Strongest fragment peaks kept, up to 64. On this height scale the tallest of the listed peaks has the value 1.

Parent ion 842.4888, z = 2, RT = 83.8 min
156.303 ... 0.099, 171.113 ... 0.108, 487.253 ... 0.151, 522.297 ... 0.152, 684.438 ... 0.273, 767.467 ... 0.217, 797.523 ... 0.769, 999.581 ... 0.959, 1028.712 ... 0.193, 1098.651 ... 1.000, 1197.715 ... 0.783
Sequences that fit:
#1 SSAQLVVSDIPVVLTR: 0.90
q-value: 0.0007
Species: Mus musculus
Residues whose order the peaks leave open: S1-L5, S8-D9, P11-R16
Annotation:
- 1098.651: y(10)
- 999.581: y(9)
- 1197.715: y(11)
- 797.523: y(7)
- 684.438: y(6)
- 487.253: b(5)

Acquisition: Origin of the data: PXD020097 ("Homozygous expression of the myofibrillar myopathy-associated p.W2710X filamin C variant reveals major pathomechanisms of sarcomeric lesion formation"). This one is from Mus musculus. Conditions of this sample: material: soleus muscle fiber sarcoplasm, laser-microdissected; extract: tryptic digest. Proteolytic enzyme: trypsin. Note that the instrument was Q Exactive.